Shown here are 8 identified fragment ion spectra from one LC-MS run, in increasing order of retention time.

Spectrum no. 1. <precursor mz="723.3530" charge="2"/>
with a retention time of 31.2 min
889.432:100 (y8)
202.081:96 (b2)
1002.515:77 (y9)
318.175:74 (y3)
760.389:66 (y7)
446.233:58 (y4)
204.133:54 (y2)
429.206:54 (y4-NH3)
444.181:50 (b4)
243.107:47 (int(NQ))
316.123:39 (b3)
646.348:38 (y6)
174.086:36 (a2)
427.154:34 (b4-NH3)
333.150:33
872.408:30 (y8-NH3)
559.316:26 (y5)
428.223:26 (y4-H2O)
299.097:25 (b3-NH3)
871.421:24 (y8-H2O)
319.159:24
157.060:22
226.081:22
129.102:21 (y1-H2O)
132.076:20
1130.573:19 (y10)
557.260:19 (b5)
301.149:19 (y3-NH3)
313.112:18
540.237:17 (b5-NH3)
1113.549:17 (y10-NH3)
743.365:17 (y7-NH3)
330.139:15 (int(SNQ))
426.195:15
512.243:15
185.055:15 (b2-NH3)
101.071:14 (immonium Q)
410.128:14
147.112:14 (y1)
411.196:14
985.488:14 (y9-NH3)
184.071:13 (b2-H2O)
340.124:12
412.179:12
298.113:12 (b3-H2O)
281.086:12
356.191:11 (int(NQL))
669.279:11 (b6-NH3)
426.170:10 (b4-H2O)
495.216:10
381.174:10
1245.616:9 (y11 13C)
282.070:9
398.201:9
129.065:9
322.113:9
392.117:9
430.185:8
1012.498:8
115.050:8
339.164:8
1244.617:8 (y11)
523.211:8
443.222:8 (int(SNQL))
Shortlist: {"NSNQLENSIQNGK": "firm"}
Formula: C57H96N20O24
Theoretical neutral mass: 1444.6906 Da

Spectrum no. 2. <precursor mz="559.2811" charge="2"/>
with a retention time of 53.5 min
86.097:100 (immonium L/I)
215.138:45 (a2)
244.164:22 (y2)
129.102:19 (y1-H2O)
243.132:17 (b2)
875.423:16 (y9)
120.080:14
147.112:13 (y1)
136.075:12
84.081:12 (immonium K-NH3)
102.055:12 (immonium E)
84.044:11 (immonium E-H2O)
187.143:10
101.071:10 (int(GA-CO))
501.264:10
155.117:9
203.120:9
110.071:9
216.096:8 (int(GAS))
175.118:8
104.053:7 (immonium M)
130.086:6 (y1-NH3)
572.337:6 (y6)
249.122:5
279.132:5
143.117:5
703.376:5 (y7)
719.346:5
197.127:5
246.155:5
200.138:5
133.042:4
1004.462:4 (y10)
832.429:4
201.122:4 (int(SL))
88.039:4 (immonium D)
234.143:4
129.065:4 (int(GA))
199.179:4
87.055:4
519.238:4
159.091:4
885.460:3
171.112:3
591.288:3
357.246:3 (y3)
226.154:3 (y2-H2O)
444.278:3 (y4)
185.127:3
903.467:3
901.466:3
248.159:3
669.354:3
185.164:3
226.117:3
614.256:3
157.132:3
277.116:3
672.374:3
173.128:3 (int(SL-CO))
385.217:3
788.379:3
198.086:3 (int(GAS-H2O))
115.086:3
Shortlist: {"LEGDMGASLPK": "firm"}
Formula: C47H80N12O17S
Theoretical neutral mass: 1116.5485 Da

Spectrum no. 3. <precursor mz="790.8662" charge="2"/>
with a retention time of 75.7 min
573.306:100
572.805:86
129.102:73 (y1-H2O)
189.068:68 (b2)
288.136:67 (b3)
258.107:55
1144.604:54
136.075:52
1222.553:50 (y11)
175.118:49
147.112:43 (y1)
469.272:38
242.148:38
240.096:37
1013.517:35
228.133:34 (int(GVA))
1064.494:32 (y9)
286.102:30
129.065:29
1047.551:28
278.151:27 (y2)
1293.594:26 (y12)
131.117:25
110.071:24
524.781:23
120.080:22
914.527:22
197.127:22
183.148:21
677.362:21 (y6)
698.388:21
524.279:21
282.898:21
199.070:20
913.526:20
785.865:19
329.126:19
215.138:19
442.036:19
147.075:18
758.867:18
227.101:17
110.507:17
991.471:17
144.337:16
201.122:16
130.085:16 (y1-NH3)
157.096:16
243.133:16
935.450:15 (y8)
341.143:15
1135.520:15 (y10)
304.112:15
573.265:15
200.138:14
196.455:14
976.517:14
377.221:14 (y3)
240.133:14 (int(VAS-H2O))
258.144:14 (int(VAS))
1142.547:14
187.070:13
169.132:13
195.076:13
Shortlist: {"MGVASAEEETQAVMK": "firm"}
Formula: C64H109N17O25S2
Theoretical neutral mass: 1579.7222 Da

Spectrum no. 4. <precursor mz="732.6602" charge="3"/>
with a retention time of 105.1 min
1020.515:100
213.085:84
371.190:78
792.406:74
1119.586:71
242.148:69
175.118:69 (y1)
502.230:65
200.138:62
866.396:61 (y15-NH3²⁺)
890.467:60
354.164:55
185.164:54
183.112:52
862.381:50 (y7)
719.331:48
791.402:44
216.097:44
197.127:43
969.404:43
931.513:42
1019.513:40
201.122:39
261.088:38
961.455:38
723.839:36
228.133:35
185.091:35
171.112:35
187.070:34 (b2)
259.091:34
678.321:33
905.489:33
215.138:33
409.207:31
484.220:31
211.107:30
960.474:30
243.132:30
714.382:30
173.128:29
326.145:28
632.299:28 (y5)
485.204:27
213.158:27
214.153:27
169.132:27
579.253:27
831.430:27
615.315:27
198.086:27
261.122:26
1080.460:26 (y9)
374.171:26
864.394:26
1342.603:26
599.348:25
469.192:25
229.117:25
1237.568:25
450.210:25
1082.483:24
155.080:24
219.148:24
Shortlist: {"DASSSILDPTESMETAEEQR": "good"}
Formula: C87H142N24O40S
Theoretical neutral mass: 2194.9536 Da

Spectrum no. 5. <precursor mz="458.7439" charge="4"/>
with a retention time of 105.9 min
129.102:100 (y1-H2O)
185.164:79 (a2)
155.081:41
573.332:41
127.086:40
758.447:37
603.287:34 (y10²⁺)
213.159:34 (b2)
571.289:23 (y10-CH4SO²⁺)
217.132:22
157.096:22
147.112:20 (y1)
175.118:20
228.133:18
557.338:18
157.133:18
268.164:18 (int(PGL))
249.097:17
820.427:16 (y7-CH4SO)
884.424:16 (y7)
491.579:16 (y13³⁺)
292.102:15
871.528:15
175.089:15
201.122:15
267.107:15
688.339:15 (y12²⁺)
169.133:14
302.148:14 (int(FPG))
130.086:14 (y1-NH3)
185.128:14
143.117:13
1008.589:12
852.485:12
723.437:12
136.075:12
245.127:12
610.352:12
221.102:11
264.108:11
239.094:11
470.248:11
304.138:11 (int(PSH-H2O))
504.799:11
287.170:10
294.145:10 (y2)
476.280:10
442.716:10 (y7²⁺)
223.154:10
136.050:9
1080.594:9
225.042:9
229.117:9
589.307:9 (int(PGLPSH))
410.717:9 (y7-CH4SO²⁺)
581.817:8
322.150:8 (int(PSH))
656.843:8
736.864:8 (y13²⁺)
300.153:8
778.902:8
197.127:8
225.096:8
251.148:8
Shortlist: {"VIFPGLPSHPQHEVM(ox)K": "good"}
Formula: C84H130N22O22S
Theoretical neutral mass: 1830.9451 Da

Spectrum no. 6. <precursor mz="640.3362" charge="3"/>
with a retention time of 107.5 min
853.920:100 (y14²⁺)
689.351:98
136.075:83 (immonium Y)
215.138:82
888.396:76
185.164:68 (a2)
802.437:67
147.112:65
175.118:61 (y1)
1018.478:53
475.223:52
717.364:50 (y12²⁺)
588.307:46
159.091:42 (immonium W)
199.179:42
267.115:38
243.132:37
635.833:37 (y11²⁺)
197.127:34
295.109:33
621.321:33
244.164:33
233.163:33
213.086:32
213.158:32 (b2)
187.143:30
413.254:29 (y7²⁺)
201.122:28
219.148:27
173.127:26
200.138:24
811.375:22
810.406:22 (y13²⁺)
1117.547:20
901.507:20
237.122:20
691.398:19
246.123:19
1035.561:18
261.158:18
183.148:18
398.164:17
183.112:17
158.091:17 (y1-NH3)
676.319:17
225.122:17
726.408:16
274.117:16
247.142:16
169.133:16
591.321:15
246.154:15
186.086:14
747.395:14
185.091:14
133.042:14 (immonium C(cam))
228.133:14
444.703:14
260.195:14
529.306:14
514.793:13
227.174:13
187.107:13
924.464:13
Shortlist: {"LVSWYGC(cam)LDGQRPIVR": "good"}
Formula: C86H135N25O23S
Theoretical neutral mass: 1917.9883 Da

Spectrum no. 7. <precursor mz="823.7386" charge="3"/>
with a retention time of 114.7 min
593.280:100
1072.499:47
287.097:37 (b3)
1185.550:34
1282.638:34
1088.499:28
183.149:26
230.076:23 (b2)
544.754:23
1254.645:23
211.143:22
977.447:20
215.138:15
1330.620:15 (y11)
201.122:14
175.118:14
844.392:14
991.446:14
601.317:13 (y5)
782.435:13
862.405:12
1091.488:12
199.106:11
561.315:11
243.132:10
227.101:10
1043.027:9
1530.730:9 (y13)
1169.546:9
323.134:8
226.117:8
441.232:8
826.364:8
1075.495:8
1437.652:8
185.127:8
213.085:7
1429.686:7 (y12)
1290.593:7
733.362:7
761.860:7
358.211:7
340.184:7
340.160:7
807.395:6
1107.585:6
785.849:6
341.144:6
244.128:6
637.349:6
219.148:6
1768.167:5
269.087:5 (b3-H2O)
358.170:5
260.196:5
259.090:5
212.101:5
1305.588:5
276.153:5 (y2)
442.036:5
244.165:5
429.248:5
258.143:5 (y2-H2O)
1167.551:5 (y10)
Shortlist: {"DNGVPLETLTVYQTAEHPDLEK": "good"}
Formula: C108H169N27O39
Theoretical neutral mass: 2468.2071 Da

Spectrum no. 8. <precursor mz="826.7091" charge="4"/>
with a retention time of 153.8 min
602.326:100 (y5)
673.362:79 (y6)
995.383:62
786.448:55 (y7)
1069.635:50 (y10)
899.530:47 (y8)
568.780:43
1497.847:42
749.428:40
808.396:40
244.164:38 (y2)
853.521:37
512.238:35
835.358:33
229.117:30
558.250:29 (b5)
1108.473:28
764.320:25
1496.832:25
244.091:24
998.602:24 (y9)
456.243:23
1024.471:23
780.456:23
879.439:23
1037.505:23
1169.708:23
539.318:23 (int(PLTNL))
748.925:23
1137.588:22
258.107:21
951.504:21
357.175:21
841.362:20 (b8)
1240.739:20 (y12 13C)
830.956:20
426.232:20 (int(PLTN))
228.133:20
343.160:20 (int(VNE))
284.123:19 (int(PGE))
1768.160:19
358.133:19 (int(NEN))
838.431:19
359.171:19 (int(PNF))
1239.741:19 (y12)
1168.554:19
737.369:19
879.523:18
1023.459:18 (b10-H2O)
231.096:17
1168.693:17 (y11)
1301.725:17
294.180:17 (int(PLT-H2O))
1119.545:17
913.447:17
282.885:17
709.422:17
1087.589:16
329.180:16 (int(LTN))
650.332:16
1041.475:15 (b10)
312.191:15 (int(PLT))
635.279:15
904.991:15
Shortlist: {"TVNENPGEVTLVTTAPLTNLAVAVLLAPNFPK": "good"}
Formula: C150H247N37O46
Theoretical neutral mass: 3302.8126 Da

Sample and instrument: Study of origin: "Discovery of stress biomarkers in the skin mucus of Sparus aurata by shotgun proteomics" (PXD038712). The sample was sourced from Sparus aurata. Sample details: material: skin mucus; treatment: hypoxia. Peptides were generated by digestion with trypsin. Measurements were performed with Q Exactive as the instrument.